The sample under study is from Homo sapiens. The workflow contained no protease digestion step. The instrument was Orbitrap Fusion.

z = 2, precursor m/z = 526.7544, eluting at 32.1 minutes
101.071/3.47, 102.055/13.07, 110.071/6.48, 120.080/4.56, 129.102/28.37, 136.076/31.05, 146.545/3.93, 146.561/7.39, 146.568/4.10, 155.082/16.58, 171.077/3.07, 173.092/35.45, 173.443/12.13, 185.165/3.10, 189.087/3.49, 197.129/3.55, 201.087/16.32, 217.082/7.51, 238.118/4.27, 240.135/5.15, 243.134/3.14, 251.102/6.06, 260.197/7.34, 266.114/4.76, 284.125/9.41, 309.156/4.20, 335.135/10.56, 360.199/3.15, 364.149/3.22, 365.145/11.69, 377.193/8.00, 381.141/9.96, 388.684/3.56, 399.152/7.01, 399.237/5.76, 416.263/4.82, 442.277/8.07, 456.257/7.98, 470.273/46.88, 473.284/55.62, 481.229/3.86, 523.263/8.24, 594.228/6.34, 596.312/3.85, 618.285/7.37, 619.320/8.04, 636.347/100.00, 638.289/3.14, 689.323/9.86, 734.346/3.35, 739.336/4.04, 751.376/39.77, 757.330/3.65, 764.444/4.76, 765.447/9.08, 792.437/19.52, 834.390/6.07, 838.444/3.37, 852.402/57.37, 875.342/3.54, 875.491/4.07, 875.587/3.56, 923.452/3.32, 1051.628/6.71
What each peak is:
- 416.263: y3 +RQL
- 473.284: y4 +G
- 636.347: y5 +Y
- 751.376: y6 +D
- 923.452: y8 +AT
- 201.087: b2 +EA
- 243.134: y2-17
- 399.237: y3-17
- 456.257: y4-17
- 619.320: y5-17
- 734.346: y6-17
- 284.125: b3-18
- 399.152: b4-18
- 102.055: a1
- 173.092: a2
- 189.087: TD-28 internal
- 217.082: TD internal
- 377.193: YGR internal
- 101.071: imm. Q
- 136.076: imm. Y
Best match: EATDYGRQL
How sure: confident, 99%
Modified residues: none
Molecular formula: C44H69N13O17
Precursor error: +0.8 ppm
Explained intensity: 48%
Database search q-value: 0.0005
Source protein: Reticulocalbin-2 (RCN2, Q14257)
Measured neutral mass: 1051.494 Da
Residues the ladder does not order: R7-L9